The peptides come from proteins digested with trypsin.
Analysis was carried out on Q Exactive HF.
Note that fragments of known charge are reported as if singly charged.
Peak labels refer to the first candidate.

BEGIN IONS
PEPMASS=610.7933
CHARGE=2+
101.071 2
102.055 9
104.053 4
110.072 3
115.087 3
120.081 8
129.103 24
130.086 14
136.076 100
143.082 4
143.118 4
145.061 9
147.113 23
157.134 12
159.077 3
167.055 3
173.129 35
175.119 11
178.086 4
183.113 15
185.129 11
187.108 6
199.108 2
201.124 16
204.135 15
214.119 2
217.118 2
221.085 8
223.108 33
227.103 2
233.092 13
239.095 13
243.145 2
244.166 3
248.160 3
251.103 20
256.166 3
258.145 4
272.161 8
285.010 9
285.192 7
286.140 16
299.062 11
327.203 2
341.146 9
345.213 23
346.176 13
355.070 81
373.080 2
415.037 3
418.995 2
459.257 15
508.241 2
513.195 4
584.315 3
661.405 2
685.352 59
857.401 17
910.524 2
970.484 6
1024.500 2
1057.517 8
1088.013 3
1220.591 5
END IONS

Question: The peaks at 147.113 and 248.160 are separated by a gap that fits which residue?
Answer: Spacing 101.047 -> threonine (T), residue mass 101.048.

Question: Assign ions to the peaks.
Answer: imm. E 102.06, y1-18 129.10, y1-17 130.09, imm. Y 136.08, y1 147.11, internal SL-28 173.13, internal SL-18 183.11, internal PT 199.11, internal SL 201.12, a2 223.11, internal PE 227.10, b2-18 233.09, y2 248.16, b2 251.10, y5-17^2 286.14, y3-18 327.20, internal PEN 341.15, y3 345.21, b3-18 346.18, y4 459.26, internal D(+57.02)PEN 513.20, y6 685.35, y7 857.40, y8 970.48, y9 1057.52

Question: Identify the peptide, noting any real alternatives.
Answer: YSLD(+57.02)PENPTK
Conf.: fairly confident
Other possibilities: none found

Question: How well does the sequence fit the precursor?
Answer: Taking 610.7933 as the calculated m/z, the error equals 0.0 ppm.